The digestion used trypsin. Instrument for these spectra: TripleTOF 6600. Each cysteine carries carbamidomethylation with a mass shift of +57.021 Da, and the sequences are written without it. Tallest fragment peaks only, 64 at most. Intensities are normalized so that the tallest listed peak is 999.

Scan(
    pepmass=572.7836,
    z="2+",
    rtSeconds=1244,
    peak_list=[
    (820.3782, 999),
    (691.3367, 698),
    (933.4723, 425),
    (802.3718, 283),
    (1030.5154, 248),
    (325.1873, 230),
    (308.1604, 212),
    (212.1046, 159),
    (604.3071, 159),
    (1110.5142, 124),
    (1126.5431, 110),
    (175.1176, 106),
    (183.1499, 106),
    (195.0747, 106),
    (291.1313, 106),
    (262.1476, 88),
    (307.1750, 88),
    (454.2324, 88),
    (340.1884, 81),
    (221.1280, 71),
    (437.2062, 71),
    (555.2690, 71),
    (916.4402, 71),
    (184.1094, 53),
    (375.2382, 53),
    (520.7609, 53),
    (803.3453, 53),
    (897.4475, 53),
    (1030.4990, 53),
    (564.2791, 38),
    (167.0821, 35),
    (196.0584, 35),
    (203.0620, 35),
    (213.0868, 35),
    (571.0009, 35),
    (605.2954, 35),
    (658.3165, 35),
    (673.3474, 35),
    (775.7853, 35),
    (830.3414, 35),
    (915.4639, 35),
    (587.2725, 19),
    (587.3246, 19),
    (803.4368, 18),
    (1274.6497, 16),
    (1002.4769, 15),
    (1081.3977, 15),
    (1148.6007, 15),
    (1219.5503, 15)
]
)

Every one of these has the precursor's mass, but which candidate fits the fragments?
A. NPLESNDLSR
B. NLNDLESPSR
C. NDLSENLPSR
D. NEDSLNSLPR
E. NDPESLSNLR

Choose A, NPLESNDLSR.

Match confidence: very high, 99%
Peak assignments: 175.1176 y1 | 184.1094 a2 | 195.0747 b2-NH3 | 212.1046 b2 | 262.1476 y2 | 307.1750 b3-H2O | 308.1604 b3-NH3 | 325.1873 b3 | 340.1884 int PLE | 375.2382 y3 | 437.2062 b4-NH3 | 454.2324 b4 | 564.2791 prec-NH3 2+ | 587.2725 y5-NH3 | 604.3071 y5 | 691.3367 y6 | 802.3718 y7-H2O | 803.3453 y7-NH3 | 820.3782 y7 | 915.4639 y8-H2O | 916.4402 y8-NH3 | 933.4723 y8 | 1030.5154 y9